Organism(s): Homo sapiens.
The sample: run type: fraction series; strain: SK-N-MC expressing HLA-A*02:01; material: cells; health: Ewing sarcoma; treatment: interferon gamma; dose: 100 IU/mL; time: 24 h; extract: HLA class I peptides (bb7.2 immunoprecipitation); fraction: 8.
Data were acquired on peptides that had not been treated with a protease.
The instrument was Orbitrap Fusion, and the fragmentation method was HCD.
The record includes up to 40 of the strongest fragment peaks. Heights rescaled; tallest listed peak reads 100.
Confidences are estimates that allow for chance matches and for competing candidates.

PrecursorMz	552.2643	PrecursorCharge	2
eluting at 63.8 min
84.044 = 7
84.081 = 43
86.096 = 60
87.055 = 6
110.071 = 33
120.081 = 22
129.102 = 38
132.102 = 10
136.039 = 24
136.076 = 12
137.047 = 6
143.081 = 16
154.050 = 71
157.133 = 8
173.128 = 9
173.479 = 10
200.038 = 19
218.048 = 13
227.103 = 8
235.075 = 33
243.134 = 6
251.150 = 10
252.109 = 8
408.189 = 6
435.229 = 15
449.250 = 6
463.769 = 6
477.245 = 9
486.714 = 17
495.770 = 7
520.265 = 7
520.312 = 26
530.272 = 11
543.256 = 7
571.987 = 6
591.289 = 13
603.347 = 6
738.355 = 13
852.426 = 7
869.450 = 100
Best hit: SM[Oxidation]PELHNFL
Posterior probability: 90%
PTMs: oxidation on M2; Formula: C49H74N12O15S; Calculated monoisotopic mass: 1102.5117 Da; Intensity explained: 55%; Cleavages seen: 3 of 8; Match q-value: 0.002; Observed mass: 1102.514 Da
Explained peaks: 869.450 y7, 86.096 imm(L/I), 110.071 imm(H), 235.075 b2, 120.081 imm(F), 486.714 b8²⁺, 435.229 y7²⁺, 738.355 PELHNF internal, 591.289 PELHN internal, 530.272 y4, 132.102 y1, 251.150 LH internal, 477.245 PELH internal, 252.109 HN internal, 227.103 PE internal, 543.256 p-H2O²⁺, 852.426 y7-NH3, 520.265 p-CH4SO²⁺, 84.044 imm(E-H2O), 87.055 imm(N), 243.134 EL internal